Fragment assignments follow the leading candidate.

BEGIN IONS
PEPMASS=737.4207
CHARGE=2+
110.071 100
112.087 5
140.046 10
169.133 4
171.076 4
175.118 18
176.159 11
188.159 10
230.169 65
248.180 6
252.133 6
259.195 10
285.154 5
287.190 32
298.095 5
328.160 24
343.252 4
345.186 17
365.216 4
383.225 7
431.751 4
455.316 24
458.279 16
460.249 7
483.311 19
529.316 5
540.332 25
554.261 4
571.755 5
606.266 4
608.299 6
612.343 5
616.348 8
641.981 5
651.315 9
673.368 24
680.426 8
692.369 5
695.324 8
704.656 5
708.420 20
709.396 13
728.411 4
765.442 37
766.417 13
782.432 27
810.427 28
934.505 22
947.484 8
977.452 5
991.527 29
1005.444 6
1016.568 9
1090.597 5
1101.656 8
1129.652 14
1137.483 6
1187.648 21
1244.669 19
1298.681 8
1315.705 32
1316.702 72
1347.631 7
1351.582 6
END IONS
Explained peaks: [(230.169, "cleaved tag"), (765.442, "b7"), (287.190, "b1"), (991.527, "y11"), (540.332, "b4"), (328.160, "y3-NH3"), (455.316, "a3"), (934.505, "y10"), (1187.648, "y13"), (708.420, "b6"), (483.311, "b3"), (175.118, "y1"), (345.186, "y3"), (1129.652, "b11"), (766.417, "y8"), (709.396, "y7"), (259.195, "a1"), (1016.568, "b10"), (1101.656, "a11"), (680.426, "a6"), (252.133, "int GPP"), (612.343, "y6"), (1090.597, "y12"), (692.369, "y7-NH3"), (112.087, "imm. R-NH3"), (365.216, "int PPGL"), (728.411, "prec-H2O++")]
What it could be:
- (+229.16)-GPVGPAGPPGLP(+15.99)GR: 0.75

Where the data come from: Species of origin: Nematostella vectensis. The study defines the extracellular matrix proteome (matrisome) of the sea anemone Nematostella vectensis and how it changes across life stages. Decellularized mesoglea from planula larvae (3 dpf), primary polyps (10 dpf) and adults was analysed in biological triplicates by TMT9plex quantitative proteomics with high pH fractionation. Experimental condition: material: decellularized mesoglea (extracellular matrix). Enzyme used for proteolysis: trypsin. MS instrument: Q Exactive.